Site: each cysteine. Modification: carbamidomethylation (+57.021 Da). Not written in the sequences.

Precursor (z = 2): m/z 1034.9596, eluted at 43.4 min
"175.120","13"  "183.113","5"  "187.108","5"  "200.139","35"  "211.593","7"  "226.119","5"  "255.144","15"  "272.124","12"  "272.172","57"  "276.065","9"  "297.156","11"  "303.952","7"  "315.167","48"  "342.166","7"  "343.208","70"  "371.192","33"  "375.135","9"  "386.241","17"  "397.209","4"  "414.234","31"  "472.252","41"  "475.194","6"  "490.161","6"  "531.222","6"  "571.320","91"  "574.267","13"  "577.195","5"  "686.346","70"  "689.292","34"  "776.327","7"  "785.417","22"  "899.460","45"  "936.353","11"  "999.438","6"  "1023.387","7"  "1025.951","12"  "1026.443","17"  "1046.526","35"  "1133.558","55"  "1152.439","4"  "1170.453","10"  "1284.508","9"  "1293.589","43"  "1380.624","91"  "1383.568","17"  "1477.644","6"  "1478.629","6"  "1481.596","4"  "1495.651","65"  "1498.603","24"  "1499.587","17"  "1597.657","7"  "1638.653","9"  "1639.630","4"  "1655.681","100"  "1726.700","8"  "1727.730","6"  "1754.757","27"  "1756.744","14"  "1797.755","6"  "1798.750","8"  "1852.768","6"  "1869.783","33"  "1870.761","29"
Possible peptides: {"AKDVCDSCSFNVDVEAPR": "99%"}
Elemental formula: C84H133N25O32S2
Share of listed intensity explained: 88%
Cleavages seen: 17 of 17
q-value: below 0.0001
Organism: Mus musculus
Order taken from the database: none
Identified fragments:
"175.120","13" [y1]  "183.113","5" [b2-17]  "187.108","5" [unassigned]  "200.139","35" [b2]  "211.593","7" [unassigned]  "226.119","5" [unassigned]  "255.144","15" [y2-17]  "272.124","12" [unassigned]  "272.172","57" [y2]  "276.065","9" [int CD]  "297.156","11" [b3-18]  "303.952","7" [unassigned]  "315.167","48" [b3]  "342.166","7" [unassigned]  "343.208","70" [y3]  "371.192","33" [unassigned]  "375.135","9" [int DVC]  "386.241","17" [a4]  "397.209","4" [b4-17]  "414.234","31" [b4]  "472.252","41" [y4]  "475.194","6" [unassigned]  "490.161","6" [int DVCD]  "531.222","6" [unassigned]  "571.320","91" [y5]  "574.267","13" [b5]  "577.195","5" [unassigned]  "686.346","70" [y6]  "689.292","34" [b6]  "776.327","7" [b7]  "785.417","22" [y7]  "899.460","45" [y8]  "936.353","11" [b8]  "999.438","6" [y17^2+]  "1023.387","7" [b9]  "1025.951","12" [precursor-18^2+]  "1026.443","17" [precursor-17^2+]  "1046.526","35" [y9]  "1133.558","55" [y10]  "1152.439","4" [b10-18]  "1170.453","10" [b10]  "1284.508","9" [b11]  "1293.589","43" [y11]  "1380.624","91" [y12]  "1383.568","17" [b12]  "1477.644","6" [y13-18]  "1478.629","6" [y13-17]  "1481.596","4" [unassigned]  "1495.651","65" [y13]  "1498.603","24" [b13]  "1499.587","17" [unassigned]  "1597.657","7" [b14]  "1638.653","9" [y14-17]  "1639.630","4" [unassigned]  "1655.681","100" [y14]  "1726.700","8" [b15]  "1727.730","6" [unassigned]  "1754.757","27" [y15]  "1756.744","14" [unassigned]  "1797.755","6" [b16]  "1798.750","8" [b16 isotope]  "1852.768","6" [unassigned]  "1869.783","33" [y16]  "1870.761","29" [unassigned]

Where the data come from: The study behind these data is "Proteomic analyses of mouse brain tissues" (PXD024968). Source species: Mus musculus. Proteins were cut into peptides with trypsin. Instrument: Q Exactive HF (fragmentation by HCD).